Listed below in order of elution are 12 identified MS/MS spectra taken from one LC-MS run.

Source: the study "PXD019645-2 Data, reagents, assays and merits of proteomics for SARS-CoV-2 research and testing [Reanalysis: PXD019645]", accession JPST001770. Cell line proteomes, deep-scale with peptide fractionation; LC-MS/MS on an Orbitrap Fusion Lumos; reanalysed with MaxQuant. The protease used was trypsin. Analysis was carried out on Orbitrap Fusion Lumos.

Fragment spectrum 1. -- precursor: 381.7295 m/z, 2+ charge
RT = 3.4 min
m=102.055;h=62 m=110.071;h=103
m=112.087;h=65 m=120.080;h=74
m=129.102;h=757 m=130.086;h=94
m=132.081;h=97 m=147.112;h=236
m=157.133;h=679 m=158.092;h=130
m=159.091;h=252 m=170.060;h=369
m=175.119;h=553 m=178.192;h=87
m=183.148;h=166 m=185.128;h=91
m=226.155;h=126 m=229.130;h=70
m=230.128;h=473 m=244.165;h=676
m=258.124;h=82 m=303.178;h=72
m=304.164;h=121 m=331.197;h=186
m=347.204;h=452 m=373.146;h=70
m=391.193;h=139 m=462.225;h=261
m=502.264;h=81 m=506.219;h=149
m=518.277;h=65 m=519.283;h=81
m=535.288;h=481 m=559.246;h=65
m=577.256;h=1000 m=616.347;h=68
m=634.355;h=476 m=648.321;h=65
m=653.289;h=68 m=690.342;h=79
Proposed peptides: {"KVGFSPK": "99%"}
PTMs: none
Chemical formula: C36H59N9O9
Monoisotopic mass: 761.4436 Da
Precursor mass error: +1.1 ppm
Backbone bonds with an ion: 5 of 6
Interpreted peaks: 120.08 = F immonium, 129.10 = y1-H2O+, 130.09 = y1-NH3+, 147.11 = y1+, 226.16 = y2-H2O+, 244.17 = y2+, 304.16 = internal-VGF, 331.20 = y3+, 502.26 = b5-NH3+, 535.29 = y5+, 616.35 = b6+, 634.36 = y6+

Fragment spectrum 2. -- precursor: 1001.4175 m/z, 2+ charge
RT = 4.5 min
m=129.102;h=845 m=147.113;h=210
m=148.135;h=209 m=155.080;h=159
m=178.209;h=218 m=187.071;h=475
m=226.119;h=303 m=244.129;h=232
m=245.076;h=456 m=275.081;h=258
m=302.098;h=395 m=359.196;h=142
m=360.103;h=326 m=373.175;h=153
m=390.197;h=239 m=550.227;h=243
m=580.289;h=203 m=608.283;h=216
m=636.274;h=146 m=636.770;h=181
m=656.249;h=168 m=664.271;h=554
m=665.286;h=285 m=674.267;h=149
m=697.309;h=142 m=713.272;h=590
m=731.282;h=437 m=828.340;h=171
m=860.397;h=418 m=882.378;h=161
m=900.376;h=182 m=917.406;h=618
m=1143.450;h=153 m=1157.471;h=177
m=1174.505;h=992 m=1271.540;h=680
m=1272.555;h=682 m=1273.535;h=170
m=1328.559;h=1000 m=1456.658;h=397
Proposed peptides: {"GEDEDKGPPC[Carbamidomethyl]GPVNC[Carbamidomethyl]NEK": "99%"}
PTMs: carbamidomethylation on C10 and carbamidomethylation on C15
Chemical formula: C79H124N24O33S2
Monoisotopic mass: 2000.8204 Da
Precursor mass error: +0.0 ppm
Backbone bonds with an ion: 12 of 17
Interpreted peaks: 129.10 = y1-H2O+, 147.11 = y1+, 155.08 = internal-GP, 187.07 = b2+, 244.13 = internal-DK, 245.08 = internal-ED, 275.08 = internal-NC[Carbamidomethyl], 302.10 = b3+, 360.10 = internal-DED, 373.18 = y3-NH3+, 390.20 = y3+, 550.23 = y4+, 608.28 = internal-PPC[Carbamidomethyl]GPV, 636.27 = y11++, 656.25 = b6-H2O+, 664.27 = y5+, 674.27 = b6+, 713.27 = b7-H2O+, 731.28 = b7+, 828.34 = b8+, 860.40 = y7+, 900.38 = y8-NH3+, 917.41 = y8+, 1157.47 = y10-NH3+, 1174.51 = y10+, 1271.54 = y11+, 1328.56 = y12+, 1456.66 = y13+

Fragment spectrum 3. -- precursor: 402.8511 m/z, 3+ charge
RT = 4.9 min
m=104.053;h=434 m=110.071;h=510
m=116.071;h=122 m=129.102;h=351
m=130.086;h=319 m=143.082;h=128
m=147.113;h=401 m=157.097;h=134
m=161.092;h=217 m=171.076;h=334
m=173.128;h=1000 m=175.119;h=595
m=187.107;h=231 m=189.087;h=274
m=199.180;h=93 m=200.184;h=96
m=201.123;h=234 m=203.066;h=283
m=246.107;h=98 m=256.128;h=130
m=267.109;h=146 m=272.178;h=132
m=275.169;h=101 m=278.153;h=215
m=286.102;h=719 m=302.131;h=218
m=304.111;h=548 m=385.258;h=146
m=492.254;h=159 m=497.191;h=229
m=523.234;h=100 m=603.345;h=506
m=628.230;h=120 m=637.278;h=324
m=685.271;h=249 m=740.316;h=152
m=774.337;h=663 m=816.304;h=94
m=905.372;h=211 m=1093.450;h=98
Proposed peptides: {"LSTMHNNMMK": "99%"}
PTMs: none
Chemical formula: C48H83N15O15S3
Monoisotopic mass: 1205.5355 Da
Precursor mass error: -3.4 ppm
Backbone bonds with an ion: 8 of 9
Interpreted peaks: 104.05 = M immonium, 110.07 = H immonium, 129.10 = y1-H2O+, 130.09 = y1-NH3+, 147.11 = y1+, 161.09 = internal-ST-CO, 171.08 = internal-ST-H2O, 173.13 = a2+, 189.09 = internal-ST, 201.12 = b2+, 278.15 = y2+, 497.19 = internal-MHNN, 523.23 = y4+, 637.28 = y5+, 774.34 = y6+, 905.37 = y7+, 1093.45 = y9+

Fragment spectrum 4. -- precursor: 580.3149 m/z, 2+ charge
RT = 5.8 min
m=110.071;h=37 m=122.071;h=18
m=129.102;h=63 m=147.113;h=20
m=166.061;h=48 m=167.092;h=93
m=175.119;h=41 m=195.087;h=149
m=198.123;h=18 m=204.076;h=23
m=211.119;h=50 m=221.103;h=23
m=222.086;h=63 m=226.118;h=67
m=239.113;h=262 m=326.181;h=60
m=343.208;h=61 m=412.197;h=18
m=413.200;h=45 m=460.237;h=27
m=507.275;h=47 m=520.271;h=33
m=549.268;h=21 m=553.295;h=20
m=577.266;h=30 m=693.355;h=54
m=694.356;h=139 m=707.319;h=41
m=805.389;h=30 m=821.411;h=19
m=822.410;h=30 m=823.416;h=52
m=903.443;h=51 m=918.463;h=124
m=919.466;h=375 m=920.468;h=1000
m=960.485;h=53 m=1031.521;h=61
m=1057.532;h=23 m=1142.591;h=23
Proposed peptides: {"KAAELEEELK": "90%"}
PTMs: none
Chemical formula: C50H86N12O19
Monoisotopic mass: 1158.6132 Da
Precursor mass error: +1.7 ppm
Backbone bonds with an ion: 3 of 9
Interpreted peaks: 129.10 = y1-H2O+, 147.11 = y1+, 960.49 = y8+, 1031.52 = y9+

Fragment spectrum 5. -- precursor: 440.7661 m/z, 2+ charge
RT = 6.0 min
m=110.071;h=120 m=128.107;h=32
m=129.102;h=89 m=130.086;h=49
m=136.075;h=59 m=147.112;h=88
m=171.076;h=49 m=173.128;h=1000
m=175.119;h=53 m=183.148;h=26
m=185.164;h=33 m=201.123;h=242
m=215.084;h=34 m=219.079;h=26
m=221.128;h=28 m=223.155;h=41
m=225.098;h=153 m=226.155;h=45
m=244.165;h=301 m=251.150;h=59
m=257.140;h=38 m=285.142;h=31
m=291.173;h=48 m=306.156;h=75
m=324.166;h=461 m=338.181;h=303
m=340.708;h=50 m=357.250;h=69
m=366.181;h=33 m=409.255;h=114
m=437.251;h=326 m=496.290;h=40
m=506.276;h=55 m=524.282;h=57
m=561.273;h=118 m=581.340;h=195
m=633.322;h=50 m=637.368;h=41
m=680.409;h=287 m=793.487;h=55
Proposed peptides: {"SLVSHIPK": "99%"}
PTMs: none
Chemical formula: C40H69N11O11
Monoisotopic mass: 879.5178 Da
Precursor mass error: -0.2 ppm
Backbone bonds with an ion: 6 of 7
Interpreted peaks: 110.07 = H immonium, 129.10 = y1-H2O+, 130.09 = y1-NH3+, 147.11 = y1+, 173.13 = a2+, 201.12 = b2+, 223.16 = internal-HI-CO, 225.10 = internal-SH, 226.16 = y2-H2O+, 244.17 = y2+, 251.15 = internal-HI, 291.17 = y5++, 306.16 = internal-VSH-H2O, 324.17 = internal-VSH, 338.18 = internal-SHI, 340.71 = y6++, 357.25 = y3+, 437.25 = internal-LVSH, 496.29 = a5+, 506.28 = b5-H2O+, 524.28 = b5+, 581.34 = y5+, 637.37 = b6+, 680.41 = y6+, 793.49 = y7+

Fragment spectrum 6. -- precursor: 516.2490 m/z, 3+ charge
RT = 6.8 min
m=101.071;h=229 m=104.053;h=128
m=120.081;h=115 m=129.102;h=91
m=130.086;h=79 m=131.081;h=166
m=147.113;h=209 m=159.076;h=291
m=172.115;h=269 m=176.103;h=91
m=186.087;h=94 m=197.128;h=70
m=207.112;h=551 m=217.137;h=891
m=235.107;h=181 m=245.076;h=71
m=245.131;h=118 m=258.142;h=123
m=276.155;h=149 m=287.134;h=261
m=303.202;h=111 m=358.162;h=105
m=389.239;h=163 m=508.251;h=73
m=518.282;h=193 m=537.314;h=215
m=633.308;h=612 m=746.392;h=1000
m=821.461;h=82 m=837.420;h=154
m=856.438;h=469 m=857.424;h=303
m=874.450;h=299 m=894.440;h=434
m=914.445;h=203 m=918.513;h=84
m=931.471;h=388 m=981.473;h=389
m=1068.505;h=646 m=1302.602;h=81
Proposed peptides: {"MISFSSGGENPHGVK": "99%"}
PTMs: none
Chemical formula: C66H103N19O22S
Monoisotopic mass: 1545.7246 Da
Precursor mass error: +0.4 ppm
Backbone bonds with an ion: 8 of 14
Interpreted peaks: 104.05 = M immonium, 120.08 = F immonium, 129.10 = y1-H2O+, 130.09 = y1-NH3+, 147.11 = y1+, 217.14 = a2+, 245.13 = b2+, 303.20 = y3+, 537.31 = y5+, 837.42 = y8+, 894.44 = y9+, 981.47 = y10+, 1068.51 = y11+, 1302.60 = y13+

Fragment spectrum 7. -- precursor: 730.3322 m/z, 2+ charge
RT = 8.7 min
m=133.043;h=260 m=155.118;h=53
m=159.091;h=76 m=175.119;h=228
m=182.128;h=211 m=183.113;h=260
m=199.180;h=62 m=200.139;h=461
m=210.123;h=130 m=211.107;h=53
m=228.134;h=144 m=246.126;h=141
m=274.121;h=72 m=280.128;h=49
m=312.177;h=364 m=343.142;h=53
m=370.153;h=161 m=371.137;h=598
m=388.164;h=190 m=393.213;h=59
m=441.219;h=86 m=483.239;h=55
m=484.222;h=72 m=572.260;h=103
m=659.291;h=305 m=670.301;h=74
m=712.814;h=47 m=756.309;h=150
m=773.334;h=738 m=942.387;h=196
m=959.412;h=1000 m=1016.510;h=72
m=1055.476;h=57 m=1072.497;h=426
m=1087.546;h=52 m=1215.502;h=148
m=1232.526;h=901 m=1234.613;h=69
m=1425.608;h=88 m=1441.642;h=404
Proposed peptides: {"QVC[Carbamidomethyl]LWNSMEHR": "99%"}
PTMs: carbamidomethylation on C3
Chemical formula: C61H94N20O18S2
Monoisotopic mass: 1458.6496 Da
Precursor mass error: +0.1 ppm
Backbone bonds with an ion: 9 of 10
Interpreted peaks: 133.04 = C(cam) immonium, 159.09 = W immonium, 175.12 = y1+, 200.14 = a2+, 210.12 = b2-H2O+, 211.11 = b2-NH3+, 228.13 = b2+, 246.13 = internal-C[Carbamidomethyl]L-CO, 274.12 = internal-C[Carbamidomethyl]L, 312.18 = y2+, 370.15 = b3-H2O+, 371.14 = b3-NH3+, 388.16 = b3+, 441.22 = y3+, 483.24 = b4-H2O+, 484.22 = b4-NH3+, 572.26 = y4+, 659.29 = y5+, 670.30 = b5-NH3+, 756.31 = y6-NH3+, 773.33 = y6+, 942.39 = y7-NH3+, 959.41 = y7+, 1055.48 = y8-NH3+, 1072.50 = y8+, 1215.50 = y9-NH3+, 1232.53 = y9+

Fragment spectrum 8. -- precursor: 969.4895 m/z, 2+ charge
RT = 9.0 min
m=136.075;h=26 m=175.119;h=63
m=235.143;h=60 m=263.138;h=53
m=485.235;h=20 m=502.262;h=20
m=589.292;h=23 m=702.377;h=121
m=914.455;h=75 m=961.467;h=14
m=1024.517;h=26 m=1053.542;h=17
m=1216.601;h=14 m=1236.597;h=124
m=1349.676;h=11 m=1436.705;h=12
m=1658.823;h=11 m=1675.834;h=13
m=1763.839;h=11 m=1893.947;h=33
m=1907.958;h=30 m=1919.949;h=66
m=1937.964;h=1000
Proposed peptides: {"YVLSNQYRPDISPTER": "90%"}
PTMs: none
Chemical formula: C85H132N24O28
Monoisotopic mass: 1936.9643 Da
Precursor mass error: +0.1 ppm
Backbone bonds with an ion: 6 of 15
Interpreted peaks: 136.08 = Y immonium, 175.12 = y1+, 235.14 = a2+, 263.14 = b2+, 485.24 = y4-NH3+, 502.26 = y4+, 589.29 = y5+, 702.38 = y6+, 914.46 = y8+, 1024.52 = b8+, 1216.60 = y10-NH3+, 1236.60 = b10+, 1349.68 = b11+, 1436.71 = b12+, 1675.83 = y14+, 1763.84 = b15+, 1937.96 = parent+

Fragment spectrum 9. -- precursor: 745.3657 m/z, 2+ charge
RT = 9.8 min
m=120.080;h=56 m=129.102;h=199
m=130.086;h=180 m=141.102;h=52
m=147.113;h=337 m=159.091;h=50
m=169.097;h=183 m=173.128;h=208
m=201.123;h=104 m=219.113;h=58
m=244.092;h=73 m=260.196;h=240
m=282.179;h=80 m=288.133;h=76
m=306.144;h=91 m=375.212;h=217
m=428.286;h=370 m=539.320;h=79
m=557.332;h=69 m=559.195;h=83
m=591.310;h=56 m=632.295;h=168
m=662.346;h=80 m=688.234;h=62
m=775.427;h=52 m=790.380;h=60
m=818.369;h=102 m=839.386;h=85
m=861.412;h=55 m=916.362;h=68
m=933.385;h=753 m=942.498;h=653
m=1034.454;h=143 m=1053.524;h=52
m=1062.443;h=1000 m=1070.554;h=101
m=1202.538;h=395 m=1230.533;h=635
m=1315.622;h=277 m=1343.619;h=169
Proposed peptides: {"RAFPC[Carbamidomethyl]WDEPAIK": "99%"}
PTMs: carbamidomethylation on C5
Chemical formula: C68H100N18O18S
Monoisotopic mass: 1488.7184 Da
Precursor mass error: -1.0 ppm
Backbone bonds with an ion: 7 of 11
Interpreted peaks: 120.08 = F immonium, 129.10 = y1-H2O+, 130.09 = y1-NH3+, 141.10 = internal-PA-CO, 147.11 = y1+, 159.09 = W immonium, 169.10 = internal-PA, 219.11 = internal-AF, 260.20 = y2+, 282.18 = internal-PAI, 375.21 = b3+, 428.29 = y4+, 539.32 = y5-H2O+, 557.33 = y5+, 559.20 = internal-PC[Carbamidomethyl]WD, 632.30 = b5+, 688.23 = internal-PC[Carbamidomethyl]WDE, 790.38 = a6+, 818.37 = b6+, 1034.45 = a8+, 1062.44 = b8+, 1202.54 = a10+, 1230.53 = b10+, 1315.62 = y11-H2O+, 1343.62 = b11+

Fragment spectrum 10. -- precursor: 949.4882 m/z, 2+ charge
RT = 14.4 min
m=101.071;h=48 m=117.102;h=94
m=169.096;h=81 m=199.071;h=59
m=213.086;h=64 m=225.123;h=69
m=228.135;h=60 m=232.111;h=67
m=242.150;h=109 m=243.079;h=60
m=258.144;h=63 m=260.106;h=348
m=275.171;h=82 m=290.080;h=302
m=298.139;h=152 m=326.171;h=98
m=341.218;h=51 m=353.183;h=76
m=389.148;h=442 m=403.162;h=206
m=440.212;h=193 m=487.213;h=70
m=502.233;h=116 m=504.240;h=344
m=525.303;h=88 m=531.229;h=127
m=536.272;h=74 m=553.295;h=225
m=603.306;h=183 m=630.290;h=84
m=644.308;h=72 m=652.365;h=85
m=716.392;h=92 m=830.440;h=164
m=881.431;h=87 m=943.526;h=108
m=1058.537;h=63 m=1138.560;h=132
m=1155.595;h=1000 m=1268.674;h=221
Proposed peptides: {"VC[Carbamidomethyl]ELQLPDINLVNDQK": "99%"}
PTMs: carbamidomethylation on C2
Chemical formula: C81H136N22O28S
Monoisotopic mass: 1896.9615 Da
Precursor mass error: +0.2 ppm
Backbone bonds with an ion: 12 of 15
Interpreted peaks: 101.07 = Q immonium, 213.09 = internal-PD, 228.14 = internal-IN, 232.11 = a2+, 242.15 = internal-LQ, 258.14 = y2-NH3+, 260.11 = b2+, 275.17 = y2+, 290.08 = internal-C[Carbamidomethyl]E, 326.17 = internal-LPD, 341.22 = internal-INL, 389.15 = b3+, 403.16 = internal-C[Carbamidomethyl]EL, 440.21 = internal-PDIN, 487.21 = y4-NH3+, 502.23 = b4+, 504.24 = y4+, 553.30 = internal-PDINL, 603.31 = y5+, 630.29 = b5+, 652.37 = internal-PDINLV, 716.39 = y6+, 830.44 = y7+, 943.53 = y8+, 1058.54 = y9+, 1138.56 = y10-NH3+, 1155.60 = y10+, 1268.67 = y11+

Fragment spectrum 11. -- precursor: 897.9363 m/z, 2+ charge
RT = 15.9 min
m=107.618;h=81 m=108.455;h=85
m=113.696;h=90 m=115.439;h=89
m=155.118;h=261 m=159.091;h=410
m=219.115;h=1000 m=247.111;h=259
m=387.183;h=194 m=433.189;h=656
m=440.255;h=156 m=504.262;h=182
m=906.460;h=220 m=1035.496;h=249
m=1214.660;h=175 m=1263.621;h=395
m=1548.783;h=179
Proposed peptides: {"M[Oxidation]VWVDLEMTGLDIEK": "90%"}
PTMs: oxidation on M1
Chemical formula: C79H127N17O26S2
Monoisotopic mass: 1793.8580 Da
Precursor mass error: +0.0 ppm
Backbone bonds with an ion: 6 of 14
Interpreted peaks: 159.09 = W immonium, 219.12 = a2+, 247.11 = b2+, 433.19 = b3+, 504.26 = y4+, 906.46 = y8+, 1035.50 = y9+, 1263.62 = y11+, 1548.78 = y13+

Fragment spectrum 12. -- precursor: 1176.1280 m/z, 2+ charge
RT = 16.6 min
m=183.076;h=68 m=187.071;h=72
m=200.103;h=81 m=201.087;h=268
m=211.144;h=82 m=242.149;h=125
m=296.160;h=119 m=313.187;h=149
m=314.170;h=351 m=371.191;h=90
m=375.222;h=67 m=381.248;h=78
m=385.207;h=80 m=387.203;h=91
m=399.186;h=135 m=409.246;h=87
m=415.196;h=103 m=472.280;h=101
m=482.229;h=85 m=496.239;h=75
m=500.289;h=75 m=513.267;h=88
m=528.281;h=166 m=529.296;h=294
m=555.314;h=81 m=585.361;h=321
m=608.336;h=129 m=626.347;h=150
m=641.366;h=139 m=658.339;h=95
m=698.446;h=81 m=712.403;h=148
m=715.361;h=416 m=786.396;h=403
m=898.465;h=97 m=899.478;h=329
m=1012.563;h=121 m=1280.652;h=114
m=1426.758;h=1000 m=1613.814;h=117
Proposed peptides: {"EALIQALGEPGPYLLAGEGPLDK": "99%"}
PTMs: none
Chemical formula: C107H171N25O34
Monoisotopic mass: 2350.2420 Da
Precursor mass error: -0.2 ppm
Backbone bonds with an ion: 13 of 22
Interpreted peaks: 183.08 = b2-H2O+, 187.07 = internal-GE, 200.10 = internal-QA, 201.09 = b2+, 211.14 = internal-PL, 242.15 = internal-IQ, 296.16 = b3-H2O+, 313.19 = internal-IQA, 314.17 = b3+, 371.19 = internal-ALGE, 375.22 = y3+, 409.25 = b4-H2O+, 415.20 = internal-PGPY, 472.28 = y4+, 528.28 = internal-PGPYL, 529.30 = y5+, 555.31 = b5+, 608.34 = b6-H2O+, 626.35 = b6+, 641.37 = internal-PGPYLL, 658.34 = y6+, 715.36 = y7+, 786.40 = y8+, 899.48 = y9+, 1012.56 = y10+, 1426.76 = y14+